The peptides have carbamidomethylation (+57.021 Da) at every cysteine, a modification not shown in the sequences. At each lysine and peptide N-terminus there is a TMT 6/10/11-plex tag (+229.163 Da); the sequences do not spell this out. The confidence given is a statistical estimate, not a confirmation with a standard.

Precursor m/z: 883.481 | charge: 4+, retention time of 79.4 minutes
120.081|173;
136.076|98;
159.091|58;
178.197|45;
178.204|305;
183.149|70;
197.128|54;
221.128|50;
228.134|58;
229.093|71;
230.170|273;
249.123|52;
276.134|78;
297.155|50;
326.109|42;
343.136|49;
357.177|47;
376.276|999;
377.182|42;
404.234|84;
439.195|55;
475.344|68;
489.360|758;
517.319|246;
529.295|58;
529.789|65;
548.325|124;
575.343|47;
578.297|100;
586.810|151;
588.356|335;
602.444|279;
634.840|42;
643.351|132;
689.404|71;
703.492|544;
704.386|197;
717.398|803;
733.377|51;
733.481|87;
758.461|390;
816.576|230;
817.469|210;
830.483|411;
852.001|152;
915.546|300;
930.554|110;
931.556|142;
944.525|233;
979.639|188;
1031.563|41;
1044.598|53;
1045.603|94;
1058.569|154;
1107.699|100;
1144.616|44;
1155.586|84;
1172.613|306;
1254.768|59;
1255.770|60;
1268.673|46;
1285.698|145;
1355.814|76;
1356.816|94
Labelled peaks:
- 120.081: imm. F
- 136.076: imm. Y
- 221.128: TF-CO internal
- 228.134: LN internal
- 229.093: NN internal
- 230.170: whole tag
- 249.123: TF internal
- 276.134: FQ internal
- 343.136: NNN internal
- 357.177: ELN internal
- 376.276: y(1)
- 377.182: TFQ internal
- 404.234: b(2)
- 439.195: FQY internal
- 489.360: y(2)
- 517.319: b(3)
- 588.356: b(4)
- 602.444: y(3)
- 689.404: a(5)
- 703.492: y(4)
- 717.398: b(5)
- 816.576: y(5)
- 830.483: b(6)
- 944.525: b(7)
- 979.639: y(6)
- 1058.569: b(8)
- 1107.699: y(7)
- 1144.616: a(9)
- 1155.586: b(9)-NH3
- 1172.613: b(9)
- 1254.768: y(8)
- 1255.770: y(8) M+1
- 1268.673: b(10)-NH3
- 1285.698: b(10)
- 1355.814: y(9)
- 1356.816: y(9) M+1
ID: SSIAELNNNIQSVSDTSSVTFQYLTLLK
ID confidence: 99%
Chemical formula: C150[13C]8H258N36[15N]2O52
Backbone bonds with an ion: 18 of 27
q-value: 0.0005
Organism: Mus musculus
Measured neutral mass: 3529.895 Da
Order taken from the database: S1-S2, Q11-V19

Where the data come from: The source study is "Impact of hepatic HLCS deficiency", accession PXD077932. Sample: Mus musculus. Sample details: run type: fraction series; material: liver; genotype: Hlcs floxed; time: 24 h fasted; tmt mix: eGFP-injected control and iCre-injected Hlcs liver knockout; fraction: 12. Digested with trypsin. Instrument: Orbitrap Fusion Lumos, HCD.